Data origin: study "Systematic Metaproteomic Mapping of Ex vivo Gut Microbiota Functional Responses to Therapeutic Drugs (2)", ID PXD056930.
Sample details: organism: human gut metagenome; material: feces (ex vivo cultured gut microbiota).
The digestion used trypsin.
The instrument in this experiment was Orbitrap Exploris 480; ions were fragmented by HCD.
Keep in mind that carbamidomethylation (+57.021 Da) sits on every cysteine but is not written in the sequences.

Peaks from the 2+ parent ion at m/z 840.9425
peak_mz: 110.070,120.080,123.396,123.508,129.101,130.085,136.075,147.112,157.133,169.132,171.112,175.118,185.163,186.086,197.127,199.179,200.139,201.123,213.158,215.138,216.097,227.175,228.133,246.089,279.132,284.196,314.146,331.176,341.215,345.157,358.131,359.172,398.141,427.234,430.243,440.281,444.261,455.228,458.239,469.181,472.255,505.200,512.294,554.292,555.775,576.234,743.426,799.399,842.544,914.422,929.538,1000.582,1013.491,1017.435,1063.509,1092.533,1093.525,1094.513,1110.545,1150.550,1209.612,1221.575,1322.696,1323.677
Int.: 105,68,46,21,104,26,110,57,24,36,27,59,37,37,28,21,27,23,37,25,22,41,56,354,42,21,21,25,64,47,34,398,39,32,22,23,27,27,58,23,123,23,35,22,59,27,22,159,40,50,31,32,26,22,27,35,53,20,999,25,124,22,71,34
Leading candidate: MNILVPVDGTEHSLR
P(correct): 99%
Modifications: none
Formula: C72H121N21O23S
Calculated monoisotopic mass: 1679.8665 Da
Precursor mass error: +2.4 ppm
Cleavages seen: 9 of 14
Residues the ladder does not order: M1-N2, G9-E11, H12-L14
Interpreted peaks: {"110.070": "H immonium", "169.132": "internal VP-CO", "175.118": "y1", "185.163": "internal LV-CO", "197.127": "internal VP", "199.179": "internal IL-CO", "200.139": "internal NI-CO", "201.123": "internal SL", "213.158": "internal LV", "227.175": "internal IL", "228.133": "internal NI", "246.089": "b2", "331.176": "a3", "341.215": "internal NIL", "359.172": "b3", "440.281": "internal NILV", "444.261": "a4", "455.228": "b4-NH3", "472.255": "b4", "512.294": "y4", "554.292": "b5-NH3", "555.775": "y10++", "799.399": "y7", "914.422": "y8", "1013.491": "y9", "1092.533": "y10-H2O", "1093.525": "y10-NH3", "1110.545": "y10", "1209.612": "y11", "1322.696": "y12"}